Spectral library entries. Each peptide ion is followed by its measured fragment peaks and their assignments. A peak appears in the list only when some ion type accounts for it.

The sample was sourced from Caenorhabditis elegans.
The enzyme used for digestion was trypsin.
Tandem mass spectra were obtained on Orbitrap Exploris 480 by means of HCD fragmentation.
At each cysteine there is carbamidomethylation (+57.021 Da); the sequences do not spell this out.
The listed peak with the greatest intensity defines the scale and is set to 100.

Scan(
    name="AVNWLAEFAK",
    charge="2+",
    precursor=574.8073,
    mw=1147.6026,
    mz_values=np.array([120.080, 129.102, 130.085, 143.117, 147.112, 159.092, 171.111, 201.122, 218.150, 273.134, 285.154, 301.128, 365.218, 494.262, 565.295, 678.377, 864.462, 978.502]),
    intensity_values=np.array([52, 28, 11, 100, 17, 19, 41, 10, 9, 22, 24, 17, 17, 11, 54, 44, 24, 44]),
    label=["imm(F)", "y1-18", "y1-17", "a2", "y1", "imm(W)", "b2", "y2-17", "y2", "internal NW-28", "b3", "internal NW", "y3", "y4", "y5", "y6", "y7", "y8"]
)
Reliability: 99%